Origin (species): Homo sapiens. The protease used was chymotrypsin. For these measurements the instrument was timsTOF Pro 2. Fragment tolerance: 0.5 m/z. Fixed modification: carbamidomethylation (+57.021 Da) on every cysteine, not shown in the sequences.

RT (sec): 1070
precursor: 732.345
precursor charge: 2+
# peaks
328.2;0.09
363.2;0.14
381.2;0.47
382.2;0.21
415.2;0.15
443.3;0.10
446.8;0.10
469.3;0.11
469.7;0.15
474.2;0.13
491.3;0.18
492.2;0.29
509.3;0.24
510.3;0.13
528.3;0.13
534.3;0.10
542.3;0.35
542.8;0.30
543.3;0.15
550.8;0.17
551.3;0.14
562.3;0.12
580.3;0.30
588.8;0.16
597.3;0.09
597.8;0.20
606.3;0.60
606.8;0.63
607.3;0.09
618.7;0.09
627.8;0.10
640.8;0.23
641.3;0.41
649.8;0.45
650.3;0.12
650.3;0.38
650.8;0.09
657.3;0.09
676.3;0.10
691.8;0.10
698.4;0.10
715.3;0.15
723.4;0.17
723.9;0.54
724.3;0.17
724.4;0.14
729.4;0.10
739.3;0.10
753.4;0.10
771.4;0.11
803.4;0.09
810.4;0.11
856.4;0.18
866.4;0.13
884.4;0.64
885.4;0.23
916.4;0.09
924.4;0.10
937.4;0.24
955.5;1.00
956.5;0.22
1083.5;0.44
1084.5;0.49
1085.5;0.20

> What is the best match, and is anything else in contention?
1) EQQRDNLAQQSF (0.99)

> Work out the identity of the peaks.
  381.2 y3
  509.3 y4
  580.3 y5
  542.3 b4
  657.3 b5
  771.4 b6
  884.4 b7
  955.5 b8
  1083.5 b9
  606.3 b10^2+
  649.8 b11^2+
  363.2 y3-18
  491.3 y4-18
  492.2 y4-17
  562.3 y5-18
  676.3 y6-17
  753.4 b6-18
  866.4 b7-18
  937.4 b8-18
  723.4 prec-18^2+
  885.4 b7 isotope
  956.5 b8 isotope

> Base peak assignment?
The signal at m/z 955.5 corresponds to b8, namely the first 8 residues (EQQRDNLA), charge 1+.

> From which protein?
Charged multivesicular body protein 5 (CHMP5, Q9NZZ3), residues 76 to 87.